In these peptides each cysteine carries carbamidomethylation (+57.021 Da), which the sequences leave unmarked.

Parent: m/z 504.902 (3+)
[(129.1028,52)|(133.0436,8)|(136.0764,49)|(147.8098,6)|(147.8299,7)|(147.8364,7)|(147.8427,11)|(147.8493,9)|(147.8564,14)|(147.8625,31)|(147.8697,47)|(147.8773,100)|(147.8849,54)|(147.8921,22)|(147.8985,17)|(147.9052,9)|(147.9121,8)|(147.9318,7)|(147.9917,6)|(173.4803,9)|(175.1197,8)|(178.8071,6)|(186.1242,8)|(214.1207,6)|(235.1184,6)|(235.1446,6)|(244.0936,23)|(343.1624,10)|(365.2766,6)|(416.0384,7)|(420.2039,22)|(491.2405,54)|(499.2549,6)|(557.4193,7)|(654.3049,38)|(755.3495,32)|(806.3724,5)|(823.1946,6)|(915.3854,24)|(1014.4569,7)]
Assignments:
  129.1028 a2
  133.0436 imm. C(cam)
  136.0764 imm. Y
  175.1197 y1
  343.1624 internal-VDQ
  420.2039 y3
  491.2405 y4
  499.2549 b5
  654.3049 y5
  755.3495 y6
  915.3854 y7
  1014.4569 y8
Best match: GVDQVVCTYAMNR [very high]
Mods: only the fixed ones
From protein: Phenylalanine--tRNA ligase beta subunit (pheT, Q728S0)
Residues: 365-377
Taxon: Nitratidesulfovibrio vulgaris
Precursor neutral mass: 1511.684 Da
Residues the ladder does not order: G1-V5, M11-N12

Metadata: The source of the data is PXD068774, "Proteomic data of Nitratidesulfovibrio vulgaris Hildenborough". Sample origin: Nitratidesulfovibrio vulgaris str. Hildenborough. Cell pellets freeze-thaw lysed, deoxycholate, DTT/IAA, in-solution trypsin digestion, BSA spike, C18 ziptip desalting; nanoLC C18 120-min gradient, Orbitrap Fusion positive mode, CID MS2 in ion trap, label-free. Sample conditions: strain: Hildenborough DSM 644; material: whole cell pellet; treatment: no sulfamethoxazole; dose: 0 µM; medium: hydrogen, acetate, sulfate; time: day 31, late stationary phase; extract: tryptic digest of crude extract. Proteins were digested with trypsin. Spectra from Orbitrap Fusion, fragmentation method HCD.